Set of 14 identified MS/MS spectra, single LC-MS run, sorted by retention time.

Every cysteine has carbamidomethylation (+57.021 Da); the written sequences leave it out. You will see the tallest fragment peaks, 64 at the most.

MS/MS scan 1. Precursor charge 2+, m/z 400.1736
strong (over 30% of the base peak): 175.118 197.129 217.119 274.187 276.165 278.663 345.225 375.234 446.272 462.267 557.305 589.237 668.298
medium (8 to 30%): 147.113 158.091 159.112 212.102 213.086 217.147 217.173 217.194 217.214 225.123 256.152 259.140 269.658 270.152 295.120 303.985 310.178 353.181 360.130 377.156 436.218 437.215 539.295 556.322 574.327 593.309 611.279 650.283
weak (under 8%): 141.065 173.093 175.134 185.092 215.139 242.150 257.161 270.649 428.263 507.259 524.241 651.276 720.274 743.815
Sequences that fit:
1) MGSSFDR (almost certain)
Modified residues: none; Formula: C32H50N10O12S; Mass error: -0.5 ppm; Explained intensity: 17%; Cleavages seen: 5 of 6; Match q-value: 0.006; Taxon: Danio rerio; Measured neutral mass: 798.333 Da
Labelled peaks: [(175.12, "y1 +R"), (437.22, "y3 +FD"), (524.24, "y4 +S"), (611.28, "y5 +S"), (668.30, "y6 +G"), (158.09, "y1-NH3"), (650.28, "y6-H2O"), (651.28, "y6-NH3")]

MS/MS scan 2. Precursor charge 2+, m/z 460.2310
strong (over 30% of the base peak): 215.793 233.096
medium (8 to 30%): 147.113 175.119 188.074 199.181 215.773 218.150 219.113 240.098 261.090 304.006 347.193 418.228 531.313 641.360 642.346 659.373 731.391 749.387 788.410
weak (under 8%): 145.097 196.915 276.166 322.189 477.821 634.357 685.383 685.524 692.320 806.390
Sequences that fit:
1) MEQLAEAK (almost certain)
Modified residues: none; Formula: C38H66N10O14S; Mass error: -0.7 ppm; Explained intensity: 41%; Cleavages seen: 7 of 7; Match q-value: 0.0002; Taxon: Danio rerio; Measured neutral mass: 918.447 Da
Labelled peaks: [(147.11, "y1 +K"), (218.15, "y2 +A"), (347.19, "y3 +E"), (418.23, "y4 +A"), (531.31, "y5 +L"), (659.37, "y6 +Q"), (788.41, "y7 +E"), (261.09, "b2 +ME"), (641.36, "y6-H2O"), (642.35, "y6-NH3"), (233.10, "a2")]

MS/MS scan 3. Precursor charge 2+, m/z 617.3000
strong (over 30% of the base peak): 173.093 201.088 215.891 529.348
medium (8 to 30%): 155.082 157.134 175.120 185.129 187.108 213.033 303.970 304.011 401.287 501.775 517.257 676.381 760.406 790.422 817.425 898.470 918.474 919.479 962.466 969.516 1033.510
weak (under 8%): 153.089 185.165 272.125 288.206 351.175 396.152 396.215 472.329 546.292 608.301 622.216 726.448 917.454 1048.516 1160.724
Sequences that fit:
1) AEAGDNM(ox)GALIR (almost certain)
Modified residues: oxidation on M7; Formula: C49H84N16O19S; Mass error: +2.8 ppm; Explained intensity: 53%; Cleavages seen: 9 of 11; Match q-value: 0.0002; Taxon: Danio rerio; Measured neutral mass: 1232.585 Da
Labelled peaks: [(175.12, "y1 +R"), (288.21, "y2 +I"), (401.29, "y3 +L"), (472.33, "y4 +A"), (529.35, "y5 +G"), (676.38, "y6 +M(ox)"), (790.42, "y7 +N"), (962.47, "y9 +GD"), (1033.51, "y10 +A"), (517.26, "y10++"), (201.09, "b2 +AE"), (272.13, "b3 +A"), (898.47, "y9-CH4SO"), (969.52, "y10-CH4SO"), (173.09, "a2"), (608.30, "precursor-H2O++"), (157.13, "AL-CO internal"), (185.13, "AL internal")]

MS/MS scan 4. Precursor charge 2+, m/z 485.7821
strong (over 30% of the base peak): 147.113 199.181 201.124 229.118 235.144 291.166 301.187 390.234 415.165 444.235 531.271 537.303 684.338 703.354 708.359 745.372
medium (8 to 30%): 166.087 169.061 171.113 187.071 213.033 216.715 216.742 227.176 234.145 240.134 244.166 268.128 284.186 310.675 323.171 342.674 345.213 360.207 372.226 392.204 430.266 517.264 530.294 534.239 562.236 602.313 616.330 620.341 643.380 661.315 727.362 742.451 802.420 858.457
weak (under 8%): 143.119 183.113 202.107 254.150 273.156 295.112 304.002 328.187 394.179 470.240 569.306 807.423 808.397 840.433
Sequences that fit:
1) VEVLSAAPGK (highly likely)
Modified residues: none; Formula: C43H75N11O14; Mass error: +0.2 ppm; Explained intensity: 15%; Cleavages seen: 6 of 9; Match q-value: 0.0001; Taxon: Danio rerio; Measured neutral mass: 969.550 Da
Labelled peaks: [(147.11, "y1 +K"), (301.19, "y3 +PG"), (372.23, "y4 +A"), (530.29, "y6 +SA"), (643.38, "y7 +L"), (742.45, "y8 +V"), (229.12, "b2 +VE"), (328.19, "b3 +V"), (201.12, "a2")]
Probable second peptide in the scan: EGVM(ox)FVGSK, charge 2, m/z 485.24; its peaks: b2 187.07, y2 234.15, y3 291.17, y4 390.23, y5 537.30, y6 684.34, y8 840.43

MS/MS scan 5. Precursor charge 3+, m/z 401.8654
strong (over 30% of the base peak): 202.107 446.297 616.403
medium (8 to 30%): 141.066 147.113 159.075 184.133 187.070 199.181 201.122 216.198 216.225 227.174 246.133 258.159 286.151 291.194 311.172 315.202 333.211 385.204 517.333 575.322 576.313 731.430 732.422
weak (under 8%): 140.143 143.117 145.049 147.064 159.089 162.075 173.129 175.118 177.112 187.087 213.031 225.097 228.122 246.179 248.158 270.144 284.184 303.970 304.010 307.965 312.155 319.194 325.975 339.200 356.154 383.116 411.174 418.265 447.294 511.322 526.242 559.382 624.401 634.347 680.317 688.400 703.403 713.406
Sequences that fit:
1) SHWLGPDYTK (highly likely)
Modified residues: none; Formula: C56H78N14O16; Mass error: +1.9 ppm; Explained intensity: 6%; Cleavages seen: 7 of 9; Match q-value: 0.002; Taxon: Danio rerio; Measured neutral mass: 1202.574 Da
Labelled peaks: [(147.11, "y1 +K"), (248.16, "y2 +T"), (526.24, "y4 +DY"), (312.16, "y5++ +P"), (680.32, "y6 +G"), (225.10, "b2 +SH"), (411.17, "b3 +W"), (159.09, "immonium W")]

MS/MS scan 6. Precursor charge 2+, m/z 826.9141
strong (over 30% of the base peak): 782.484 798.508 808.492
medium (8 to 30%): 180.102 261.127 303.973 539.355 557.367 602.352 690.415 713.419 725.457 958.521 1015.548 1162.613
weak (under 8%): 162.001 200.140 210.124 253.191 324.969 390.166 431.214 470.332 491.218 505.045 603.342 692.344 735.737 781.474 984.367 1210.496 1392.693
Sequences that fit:
1) LM(ox)ETFGPSTAPASTVK (highly likely)
Modified residues: oxidation on M2; Formula: C72H117N17O25S; Mass error: +0.6 ppm; Explained intensity: 24%; Cleavages seen: 6 of 15; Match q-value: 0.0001; Taxon: Danio rerio; Measured neutral mass: 1651.814 Da
Labelled peaks: [(602.35, "y6"), (958.52, "y10"), (1015.55, "y11 +G"), (1162.61, "y12 +F"), (1392.69, "y14 +ET"), (261.13, "b2 +LM(ox)"), (390.17, "b3 +E"), (491.22, "b4 +T")]

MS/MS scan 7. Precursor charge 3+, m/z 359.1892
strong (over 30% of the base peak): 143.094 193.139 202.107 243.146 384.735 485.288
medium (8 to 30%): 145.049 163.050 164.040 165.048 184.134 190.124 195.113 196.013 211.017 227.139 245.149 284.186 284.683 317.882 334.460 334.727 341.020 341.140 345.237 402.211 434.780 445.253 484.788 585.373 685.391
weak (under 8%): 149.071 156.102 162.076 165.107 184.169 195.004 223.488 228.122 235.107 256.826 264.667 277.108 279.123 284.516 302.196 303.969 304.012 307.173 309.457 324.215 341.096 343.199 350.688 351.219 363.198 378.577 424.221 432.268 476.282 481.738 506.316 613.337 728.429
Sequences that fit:
1) LDFSHITSR (highly likely)
Modified residues: none; Formula: C47H74N14O15; Mass error: -0.0 ppm; Explained intensity: 5%; Cleavages seen: 6 of 8; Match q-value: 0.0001; Taxon: Danio rerio; Measured neutral mass: 1074.546 Da
Labelled peaks: [(363.20, "y3 +TSR"), (476.28, "y4 +I"), (613.34, "y5 +H"), (307.17, "y5++"), (350.69, "y6++ +S"), (424.22, "y7++ +F"), (481.74, "y8++ +D")]

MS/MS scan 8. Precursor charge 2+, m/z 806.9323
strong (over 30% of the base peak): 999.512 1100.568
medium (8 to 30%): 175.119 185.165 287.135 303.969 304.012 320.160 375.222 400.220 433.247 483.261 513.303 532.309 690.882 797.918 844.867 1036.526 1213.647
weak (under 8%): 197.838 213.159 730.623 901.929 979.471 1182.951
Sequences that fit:
1) SAQLLTPAELSPTER (highly likely)
Modified residues: none; Formula: C69H117N19O25; Mass error: +2.0 ppm; Explained intensity: 60%; Cleavages seen: 5 of 14; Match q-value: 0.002; Taxon: Danio rerio; Measured neutral mass: 1611.850 Da
Labelled peaks: [(175.12, "y1 +R"), (999.51, "y9"), (1100.57, "y10 +T"), (1213.65, "y11 +L"), (287.14, "b3 +SAQ"), (400.22, "b4 +L"), (513.30, "b5 +L"), (797.92, "precursor-H2O++")]

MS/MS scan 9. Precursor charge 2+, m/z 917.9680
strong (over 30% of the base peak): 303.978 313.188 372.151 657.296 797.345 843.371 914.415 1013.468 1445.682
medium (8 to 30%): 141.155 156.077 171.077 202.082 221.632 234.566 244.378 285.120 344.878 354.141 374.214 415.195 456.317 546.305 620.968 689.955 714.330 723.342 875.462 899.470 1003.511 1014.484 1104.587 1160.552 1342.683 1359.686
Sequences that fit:
1) LAQYQDLQDTLTAAQR (highly likely)
Modified residues: none; Formula: C78H127N23O28; Mass error: -0.4 ppm; Explained intensity: 14%; Cleavages seen: 6 of 15; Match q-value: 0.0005; Taxon: Danio rerio; Measured neutral mass: 1833.921 Da
Labelled peaks: [(374.21, "y3 +AQR"), (546.31, "y5 +TA"), (875.46, "y8 +DTL"), (1003.51, "y9 +Q"), (1359.69, "y12 +QDL"), (313.19, "b3 +LAQ"), (1342.68, "y12-NH3")]

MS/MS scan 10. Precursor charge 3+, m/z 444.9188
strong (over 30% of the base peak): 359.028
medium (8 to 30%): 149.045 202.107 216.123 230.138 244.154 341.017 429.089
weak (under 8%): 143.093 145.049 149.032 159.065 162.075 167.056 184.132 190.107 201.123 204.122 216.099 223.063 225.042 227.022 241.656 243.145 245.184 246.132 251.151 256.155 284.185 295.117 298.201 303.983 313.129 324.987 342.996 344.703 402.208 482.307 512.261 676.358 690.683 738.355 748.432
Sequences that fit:
1) IHFNPELPPLR (highly likely)
Modified residues: none; Formula: C63H97N17O15; Mass error: -0.3 ppm; Explained intensity: 4%; Cleavages seen: 4 of 10; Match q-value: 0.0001; Taxon: Danio rerio; Measured neutral mass: 1331.735 Da
Labelled peaks: [(482.31, "y4"), (241.66, "y4++"), (298.20, "y5++ +L"), (251.15, "b2 +IH"), (512.26, "b4 +FN"), (738.36, "b6 +PE")]

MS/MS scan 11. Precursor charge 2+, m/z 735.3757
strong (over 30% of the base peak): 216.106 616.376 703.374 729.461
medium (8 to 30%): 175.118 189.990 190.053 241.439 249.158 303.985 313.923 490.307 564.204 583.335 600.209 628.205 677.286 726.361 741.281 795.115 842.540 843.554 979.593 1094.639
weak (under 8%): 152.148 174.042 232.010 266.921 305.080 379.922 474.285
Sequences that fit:
1) (ac)-M(ox)DADHLLGASIIR (almost certain)
Modified residues: acetylation on the N-terminus and oxidation on M1; Formula: C62H104N18O21S; Mass error: +1.7 ppm; Explained intensity: 63%; Cleavages seen: 8 of 12; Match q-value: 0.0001; Taxon: Danio rerio; Measured neutral mass: 1468.737 Da
Labelled peaks: [(175.12, "y1 +R"), (616.38, "y6"), (729.46, "y7 +L"), (842.54, "y8 +L"), (979.59, "y9 +H"), (490.31, "y9++"), (1094.64, "y10 +D"), (583.34, "y11++ +A"), (190.05, "b1 +(ac)-M(ox)"), (305.08, "b2 +D"), (628.21, "b5 +ADH"), (741.28, "b6 +L"), (564.20, "b5-CH4SO"), (677.29, "b6-CH4SO"), (600.21, "a5"), (703.37, "precursor-CH4SO++"), (726.36, "precursor-H2O++")]

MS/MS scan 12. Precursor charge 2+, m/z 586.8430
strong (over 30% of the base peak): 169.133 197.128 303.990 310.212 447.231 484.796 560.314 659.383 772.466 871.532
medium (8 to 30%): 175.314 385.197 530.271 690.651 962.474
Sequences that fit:
1) GFPVLVISQGR (almost certain)
Modified residues: none; Formula: C54H89N15O14; Mass error: +0.1 ppm; Explained intensity: 73%; Cleavages seen: 6 of 10; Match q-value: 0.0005; Taxon: Danio rerio; Measured neutral mass: 1171.671 Da
Labelled peaks: [(447.23, "y4"), (560.31, "y5 +I"), (659.38, "y6 +V"), (772.47, "y7 +L"), (871.53, "y8 +V"), (484.80, "y9++ +P"), (169.13, "PV-CO internal"), (197.13, "PV internal"), (310.21, "PVL internal")]

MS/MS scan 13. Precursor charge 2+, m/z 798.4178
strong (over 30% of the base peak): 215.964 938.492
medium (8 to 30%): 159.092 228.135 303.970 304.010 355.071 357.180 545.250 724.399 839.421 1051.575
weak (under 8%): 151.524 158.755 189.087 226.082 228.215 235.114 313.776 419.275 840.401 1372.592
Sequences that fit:
1) STLNELVDYVTVSR (highly likely)
Modified residues: none; Formula: C69H114N18O25; Mass error: +0.5 ppm; Explained intensity: 31%; Cleavages seen: 5 of 13; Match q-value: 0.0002; Taxon: Danio rerio; Measured neutral mass: 1594.821 Da
Labelled peaks: [(724.40, "y6"), (839.42, "y7 +D"), (938.49, "y8 +V"), (1051.58, "y9 +L"), (189.09, "b2 +ST"), (545.25, "b5 +LNE")]

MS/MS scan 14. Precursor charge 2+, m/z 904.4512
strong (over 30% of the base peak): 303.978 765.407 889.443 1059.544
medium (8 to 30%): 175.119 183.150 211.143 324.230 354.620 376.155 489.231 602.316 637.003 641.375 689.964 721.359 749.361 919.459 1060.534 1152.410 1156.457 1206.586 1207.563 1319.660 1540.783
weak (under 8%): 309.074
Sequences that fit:
1) YDPLLM(ox)GIPASENPFK (highly likely)
Modified residues: oxidation on M6; Formula: C83H126N18O25S; Mass error: +0.9 ppm; Explained intensity: 70%; Cleavages seen: 7 of 15; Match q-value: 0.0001; Measured neutral mass: 1806.888 Da
Labelled peaks: [(721.36, "y6"), (889.44, "y8 +PA"), (1059.54, "y10 +GI"), (1206.59, "y11 +M(ox)"), (1319.66, "y12 +L"), (765.41, "y14++ +PL"), (376.16, "b3 +YDP"), (489.23, "b4 +L"), (602.32, "b5 +L"), (749.36, "b6 +M(ox)"), (919.46, "b8 +GI"), (183.15, "PL-CO internal"), (211.14, "PL internal"), (324.23, "PLL internal"), (641.38, "PLLM(ox)GI internal")]

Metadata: Sample species: Danio rerio. Outer segments isolated from dissected retinae, sucrose gradient enrichment, iST kit digestion (trypsin), iRT spike-in; nanoLC C18 (M-Class) on Q Exactive HF-X, DDA top20 HCD, label-free quantification. The sample: material: photoreceptor outer segments (retina); genotype: bbs1 knockout; time: adult, 5 months; extract: sucrose gradient enriched outer segments. Proteins were cut into peptides with trypsin. The spectra were recorded with HCD fragmentation.